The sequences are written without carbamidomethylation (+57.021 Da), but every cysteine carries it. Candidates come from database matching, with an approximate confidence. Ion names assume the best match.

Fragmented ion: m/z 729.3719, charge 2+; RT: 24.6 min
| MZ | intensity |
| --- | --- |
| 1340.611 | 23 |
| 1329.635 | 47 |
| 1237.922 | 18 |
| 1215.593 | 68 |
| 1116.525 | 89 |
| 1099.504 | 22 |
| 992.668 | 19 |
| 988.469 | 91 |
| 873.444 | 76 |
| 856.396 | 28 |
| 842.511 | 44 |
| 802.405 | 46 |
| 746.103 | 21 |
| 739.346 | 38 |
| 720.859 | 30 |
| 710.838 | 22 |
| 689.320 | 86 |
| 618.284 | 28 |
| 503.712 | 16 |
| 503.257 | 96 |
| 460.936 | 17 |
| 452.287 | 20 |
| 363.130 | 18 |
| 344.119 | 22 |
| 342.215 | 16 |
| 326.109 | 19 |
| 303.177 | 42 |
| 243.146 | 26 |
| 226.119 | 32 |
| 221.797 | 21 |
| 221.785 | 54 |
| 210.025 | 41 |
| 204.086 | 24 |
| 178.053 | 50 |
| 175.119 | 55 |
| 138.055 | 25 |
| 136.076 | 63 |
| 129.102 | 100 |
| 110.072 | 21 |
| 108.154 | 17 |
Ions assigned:
  175.119 y1
  226.119 b2-NH3
  243.146 b2
  303.177 y2
  342.215 b3
  503.257 y4
  618.284 y5
  689.320 y6
  720.859 prec-NH3++
  802.405 y7
  873.444 y8
  988.469 y9
  1099.504 y10-NH3
  1116.525 y10
  1215.593 y11
  1329.635 y12
Call: KNVQDAIADAEQR (prob. 0.99)
PTMs: none
Chemical formula: C59H100N20O23
Monoisotopic mass: 1456.7270 Da
Precursor mass error: +1.5 ppm
Share of listed intensity explained: 54%
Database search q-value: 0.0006
Protein match: Keratin, type II cytoskeletal 2 epidermal (KRT2, P35908)

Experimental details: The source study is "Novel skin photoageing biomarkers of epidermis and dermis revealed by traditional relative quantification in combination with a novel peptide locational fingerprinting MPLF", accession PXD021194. The sample derives from Homo sapiens. Sample details: material: skin epidermis. Peptides were produced with trypsin as the protease. Spectra were recorded on Q Exactive using HCD fragmentation.